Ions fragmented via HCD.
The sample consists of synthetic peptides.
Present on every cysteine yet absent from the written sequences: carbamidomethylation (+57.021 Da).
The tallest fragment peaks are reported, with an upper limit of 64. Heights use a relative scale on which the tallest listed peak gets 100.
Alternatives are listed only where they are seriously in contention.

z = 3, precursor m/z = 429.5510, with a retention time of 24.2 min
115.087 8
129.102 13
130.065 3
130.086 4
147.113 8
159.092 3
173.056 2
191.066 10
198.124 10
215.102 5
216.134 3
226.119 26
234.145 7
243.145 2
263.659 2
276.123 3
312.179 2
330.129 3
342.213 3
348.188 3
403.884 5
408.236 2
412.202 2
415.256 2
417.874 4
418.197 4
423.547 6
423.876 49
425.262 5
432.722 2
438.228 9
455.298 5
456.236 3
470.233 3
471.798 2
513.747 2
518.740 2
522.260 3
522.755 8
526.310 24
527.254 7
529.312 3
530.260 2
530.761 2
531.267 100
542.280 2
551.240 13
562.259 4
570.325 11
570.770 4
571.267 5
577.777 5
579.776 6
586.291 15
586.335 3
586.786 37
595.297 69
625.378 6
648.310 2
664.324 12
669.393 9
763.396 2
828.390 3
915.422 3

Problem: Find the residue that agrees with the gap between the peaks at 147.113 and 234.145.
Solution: The gap is 87.032, which matches serine (S), residue mass 87.032.

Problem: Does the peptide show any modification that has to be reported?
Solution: No reportable modification.

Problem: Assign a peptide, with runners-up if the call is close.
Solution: PQWARNWNSK (confident, 99%)

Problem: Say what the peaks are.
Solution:
129.102: y1-18
130.086: y1-17
147.113: y1
159.092: imm. W
198.124: a2
216.134: y2-18
226.119: b2
234.145: y2
348.188: y3
412.202: b3
423.547: prec-18^3
423.876: prec-17^3
438.228: y7^2
470.233: b7^2
518.740: b8-17^2
522.260: y8-18^2
522.755: y8-17^2
527.254: b8^2
531.267: y8^2
542.280: QWAR internal
562.259: b9-17^2
570.770: b9^2
571.267: b9^2 isotope
586.291: y9-18^2
586.786: y9-17^2
595.297: y9^2
648.310: y5

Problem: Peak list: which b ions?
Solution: b2, b3, b7, b8 and b9.

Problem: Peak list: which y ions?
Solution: y1, y2, y3, y5, y7, y8 and y9.

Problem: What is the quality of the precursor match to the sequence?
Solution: -0.3 ppm, based on a calculated m/z of 429.5511.

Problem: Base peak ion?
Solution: The ion y8^2 gives the peak at m/z 531.267; it corresponds to the last 8 residues (WARNWNSK), charge 2+.